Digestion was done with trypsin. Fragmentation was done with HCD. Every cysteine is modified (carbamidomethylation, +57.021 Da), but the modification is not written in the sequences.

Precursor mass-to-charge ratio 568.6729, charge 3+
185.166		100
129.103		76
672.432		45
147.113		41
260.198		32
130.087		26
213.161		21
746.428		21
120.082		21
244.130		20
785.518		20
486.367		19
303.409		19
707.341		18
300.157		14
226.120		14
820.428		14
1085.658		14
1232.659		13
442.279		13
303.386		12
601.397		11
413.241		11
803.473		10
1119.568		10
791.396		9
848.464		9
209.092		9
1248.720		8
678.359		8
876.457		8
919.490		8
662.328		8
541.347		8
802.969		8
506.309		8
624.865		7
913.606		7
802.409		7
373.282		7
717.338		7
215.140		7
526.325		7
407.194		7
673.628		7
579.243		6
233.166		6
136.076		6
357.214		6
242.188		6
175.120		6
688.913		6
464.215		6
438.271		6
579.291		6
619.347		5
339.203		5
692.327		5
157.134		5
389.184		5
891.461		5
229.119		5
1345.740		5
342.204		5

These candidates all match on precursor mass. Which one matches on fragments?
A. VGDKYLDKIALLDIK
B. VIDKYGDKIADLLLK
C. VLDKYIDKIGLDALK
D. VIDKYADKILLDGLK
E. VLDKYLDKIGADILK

Selected: B, VIDKYGDKIADLLLK. Counting the matched b and y ions gives 9 for A, 18 for B, 10 for C, 10 for D and 11 for E.

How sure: 99%
Fragment matches:
129.103: y1-H2O
130.087: y1-NH3
136.076: Imm-Y
147.113: y1
185.166: a2
213.161: b2
229.119: ID internal
242.188: y2-H2O
244.130: DK internal
260.198: y2
300.157: IAD internal
342.204: DLL internal
357.214: IDK internal
373.282: y3
407.194: DKY internal
413.241: IADL internal
438.271: b4-H2O
464.215: DKYG internal
486.367: y4
506.309: y9-NH3++
601.397: y5
619.347: b5
624.865: y11++
672.432: y6
688.913: y12++
746.428: y13++
785.518: y7
791.396: b7
802.969: y14++
803.473: y14++ iso1
913.606: y8
919.490: b8
1085.658: y10
1248.720: y11